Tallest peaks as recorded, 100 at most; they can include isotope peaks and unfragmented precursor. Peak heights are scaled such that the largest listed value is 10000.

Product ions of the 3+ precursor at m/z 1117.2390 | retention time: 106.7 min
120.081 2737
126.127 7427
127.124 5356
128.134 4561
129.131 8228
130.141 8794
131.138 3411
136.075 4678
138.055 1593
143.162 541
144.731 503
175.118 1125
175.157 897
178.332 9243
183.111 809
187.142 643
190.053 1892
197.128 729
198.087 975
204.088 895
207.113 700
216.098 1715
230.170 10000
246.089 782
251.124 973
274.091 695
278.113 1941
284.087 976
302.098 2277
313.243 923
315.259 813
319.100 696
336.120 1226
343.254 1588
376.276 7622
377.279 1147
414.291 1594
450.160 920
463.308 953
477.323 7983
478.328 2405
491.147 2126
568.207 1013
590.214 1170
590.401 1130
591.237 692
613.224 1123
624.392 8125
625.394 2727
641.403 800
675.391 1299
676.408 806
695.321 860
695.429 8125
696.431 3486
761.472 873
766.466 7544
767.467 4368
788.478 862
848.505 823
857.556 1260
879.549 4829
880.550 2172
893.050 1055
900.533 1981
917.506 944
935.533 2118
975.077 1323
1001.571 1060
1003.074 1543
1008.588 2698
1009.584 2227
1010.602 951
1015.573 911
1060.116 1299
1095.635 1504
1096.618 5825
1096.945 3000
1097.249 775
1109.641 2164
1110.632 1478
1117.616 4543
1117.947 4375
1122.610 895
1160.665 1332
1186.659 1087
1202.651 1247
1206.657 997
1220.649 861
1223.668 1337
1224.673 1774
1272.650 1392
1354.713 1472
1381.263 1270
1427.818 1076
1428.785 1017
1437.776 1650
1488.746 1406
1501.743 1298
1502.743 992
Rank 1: DGYNYTLSK[TMT6plex]TEFLSFMNTELAAFTK[TMT6plex]
Reliability: 0.99
Theoretical neutral mass: 3348.6994 Da | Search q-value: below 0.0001 | From protein: Protein S100-A11 (S100A11, P31949) | Protein's organism: Homo sapiens | Order taken from the database: D1-Y3, T6-E11, F12-F15, M16-N17
Peak assignments:
imm. F 120.081
tag reporter 126.127
tag reporter 127.124
tag reporter 128.134
tag reporter 129.131
tag reporter 130.141
tag reporter 131.138
imm. Y 136.075
cleaved tag 230.170
b3 336.120
y1 376.276
y1 13C 377.279
b4 450.160
y2 477.323
y2 13C 478.328
b5 613.224
y3 624.392
y3 13C 625.394
int. SK[TMT6plex]TE 675.391
y4 695.429
y4 13C 696.431
y5 766.466
y5 13C 767.467
y6 879.549
y6 13C 880.550
y7 1008.588
y7 13C 1009.584
y8 1109.641
y9-NH3 1206.657
y10 1354.713
b11 1501.743
b11 13C 1502.743

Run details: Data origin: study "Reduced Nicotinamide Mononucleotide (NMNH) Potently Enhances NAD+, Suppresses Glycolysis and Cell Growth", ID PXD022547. Sample species: Homo sapiens. Recorded for this sample: material: cultured cells. Cleavage enzyme: trypsin. Fragmentation: HCD; instrument: Orbitrap Fusion Lumos.